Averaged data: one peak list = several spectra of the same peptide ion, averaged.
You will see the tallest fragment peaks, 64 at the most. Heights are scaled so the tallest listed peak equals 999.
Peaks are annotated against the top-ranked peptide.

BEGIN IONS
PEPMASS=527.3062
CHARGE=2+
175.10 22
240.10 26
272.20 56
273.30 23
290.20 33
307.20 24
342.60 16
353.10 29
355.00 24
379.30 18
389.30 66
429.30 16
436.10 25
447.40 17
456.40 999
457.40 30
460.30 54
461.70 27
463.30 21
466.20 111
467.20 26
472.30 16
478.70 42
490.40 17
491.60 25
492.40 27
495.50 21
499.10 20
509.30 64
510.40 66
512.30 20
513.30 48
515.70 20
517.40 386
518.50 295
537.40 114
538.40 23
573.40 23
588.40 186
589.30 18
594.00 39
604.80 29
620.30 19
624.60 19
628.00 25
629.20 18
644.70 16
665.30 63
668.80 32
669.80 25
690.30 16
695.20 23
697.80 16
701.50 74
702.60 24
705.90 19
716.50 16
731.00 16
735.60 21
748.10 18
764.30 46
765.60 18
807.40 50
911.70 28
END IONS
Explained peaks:
mz,ion
175.10,y(1)
240.10,b(3)
272.20,y(2)-H2O
290.20,y(2)
389.30,y(3)
456.40,y(9)++
460.30,y(4)
466.20,b(5)
467.20,b(5) isotope
517.40,y(5)
537.40,b(6)
538.40,b(6) isotope
588.40,y(6)
589.30,y(6) isotope
665.30,b(8)
701.50,y(7)
702.60,y(7) isotope
911.70,y(9)
Rank 1: AAPLIAGAVDR (high, 99%)
Modified residues: none; Explained intensity: 61%; Source protein: Set1 complex component shg1 (shg1, Q10321); Position in protein: 67-77; Protein's organism: Schizosaccharomyces pombe; Order taken from the database: none

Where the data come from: The material is from Schizosaccharomyces pombe. The experiment used CID for fragmentation. Low-resolution MS/MS; allow 0.5 m/z on fragment masses.